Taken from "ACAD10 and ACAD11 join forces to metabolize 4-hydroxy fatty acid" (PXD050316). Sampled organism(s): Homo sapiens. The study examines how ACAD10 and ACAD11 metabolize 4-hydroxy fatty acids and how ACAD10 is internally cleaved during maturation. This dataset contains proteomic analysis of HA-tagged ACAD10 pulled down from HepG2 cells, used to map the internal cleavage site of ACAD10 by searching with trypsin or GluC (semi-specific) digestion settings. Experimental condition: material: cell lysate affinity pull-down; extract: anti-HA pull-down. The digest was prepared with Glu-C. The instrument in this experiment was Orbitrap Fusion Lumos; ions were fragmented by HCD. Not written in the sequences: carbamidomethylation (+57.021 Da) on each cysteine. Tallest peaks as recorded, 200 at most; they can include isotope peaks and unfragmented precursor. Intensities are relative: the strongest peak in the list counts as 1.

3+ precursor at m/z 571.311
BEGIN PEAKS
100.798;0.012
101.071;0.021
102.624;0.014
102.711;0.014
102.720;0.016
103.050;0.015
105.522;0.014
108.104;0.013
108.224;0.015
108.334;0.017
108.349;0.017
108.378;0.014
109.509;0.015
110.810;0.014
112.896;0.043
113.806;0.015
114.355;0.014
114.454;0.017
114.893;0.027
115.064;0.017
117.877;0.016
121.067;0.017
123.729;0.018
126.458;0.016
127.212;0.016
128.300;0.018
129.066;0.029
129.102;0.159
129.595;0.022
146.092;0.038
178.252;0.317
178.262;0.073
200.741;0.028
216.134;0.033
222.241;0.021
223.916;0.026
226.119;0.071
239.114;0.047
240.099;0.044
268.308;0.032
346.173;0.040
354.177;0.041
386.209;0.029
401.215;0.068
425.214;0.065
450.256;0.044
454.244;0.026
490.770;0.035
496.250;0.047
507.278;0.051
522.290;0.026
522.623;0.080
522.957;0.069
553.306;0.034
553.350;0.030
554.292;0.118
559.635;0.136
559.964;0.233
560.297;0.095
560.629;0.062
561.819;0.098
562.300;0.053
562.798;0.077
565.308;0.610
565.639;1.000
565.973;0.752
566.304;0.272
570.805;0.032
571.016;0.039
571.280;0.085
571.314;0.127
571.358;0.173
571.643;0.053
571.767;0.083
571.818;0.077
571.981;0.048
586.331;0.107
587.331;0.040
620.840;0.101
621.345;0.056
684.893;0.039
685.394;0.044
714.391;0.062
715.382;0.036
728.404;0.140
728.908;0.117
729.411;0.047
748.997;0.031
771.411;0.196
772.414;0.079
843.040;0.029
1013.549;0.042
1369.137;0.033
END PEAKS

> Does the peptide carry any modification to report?
No reportable modification.

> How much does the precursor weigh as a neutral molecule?
The neutral mass is 1710.911 Da, from (m/z − 1.00728) × 3.

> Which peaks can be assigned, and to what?
y3 401.215, y5 586.331, y6 714.391, y7 771.411, y7^2 386.209, y8^2 450.256, y9 1013.549, y9^2 507.278, y11^2 620.840, y12^2 684.893, y13^2 728.404, y10-18^2 562.300, y10-17^2 562.798, b2-18 239.114, b2-17 240.099, b4-18 454.244, b5-18 553.306, b5-17 554.292, b9-18^2 490.770, a1 101.071, precursor-18^3 565.308, precursor-17^3 565.639, precursor^3 571.314, int. SK 216.134, precursor-17^3 isotope 565.973, precursor-17^3 2nd isotope 566.304, precursor^3 isotope 571.643, precursor^3 2nd isotope 571.981, y5 isotope 587.331, y11^2 isotope 621.345, y12^2 isotope 685.394, y13^2 isotope 728.908, y13^2 2nd isotope 729.411, y7 isotope 772.414

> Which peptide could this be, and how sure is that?
QQSKVQNKGQGKPRE (0.99)

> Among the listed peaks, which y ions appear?
y3, y5, y6, y7, y8, y9, y11, y12 and y13.

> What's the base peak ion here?
The identity of the m/z 565.639 peak is precursor-17^3: the whole peptide after loss of ammonia.

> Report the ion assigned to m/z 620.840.
At m/z 620.840 the ion is y11^2, which denotes the last 11 residues (VQNKGQGKPRE), charge 2+.

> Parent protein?
U3 small nucleolar ribonucleoprotein protein MPP10 (MPHOSPH10, O00566), residues 182 to 196.